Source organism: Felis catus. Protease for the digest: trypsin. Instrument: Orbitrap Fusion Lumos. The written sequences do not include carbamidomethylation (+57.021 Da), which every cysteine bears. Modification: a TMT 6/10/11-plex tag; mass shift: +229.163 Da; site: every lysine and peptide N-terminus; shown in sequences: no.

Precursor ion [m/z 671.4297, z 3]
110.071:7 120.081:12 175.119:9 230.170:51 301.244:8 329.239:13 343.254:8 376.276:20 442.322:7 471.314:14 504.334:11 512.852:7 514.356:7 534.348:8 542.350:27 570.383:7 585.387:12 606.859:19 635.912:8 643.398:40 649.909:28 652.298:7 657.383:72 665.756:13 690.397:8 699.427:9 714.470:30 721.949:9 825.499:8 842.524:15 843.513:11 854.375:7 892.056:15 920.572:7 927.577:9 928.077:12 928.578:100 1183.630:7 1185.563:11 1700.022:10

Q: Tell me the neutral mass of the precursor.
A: Using (m/z − 1.00728) × 3, the mass is 2011.267 Da.

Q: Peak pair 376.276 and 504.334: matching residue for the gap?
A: Gap 128.058: glutamine (Q), residue mass 128.059.

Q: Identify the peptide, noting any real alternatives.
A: VLQELKEPLQK (prob. 99%)

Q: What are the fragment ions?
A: {"whole tag": 230.170, "y4": 714.470, "b7 2+": 649.909, "y1": 376.276, "y10 2+": 842.524, "b1": 329.239, "precursor-NH3 3+": 665.756, "b6 2+": 585.387, "y2": 504.334, "y5": 843.513, "y8 2+": 721.949, "b4": 699.427, "a1": 301.244, "y5-H2O": 825.499, "b3": 570.383, "b2": 442.322}

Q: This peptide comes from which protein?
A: Bcl-2 Bcl-2 homology region 1-3 domain-containing protein (BCL2L13, A0ABI7YY40), residues 105 to 115.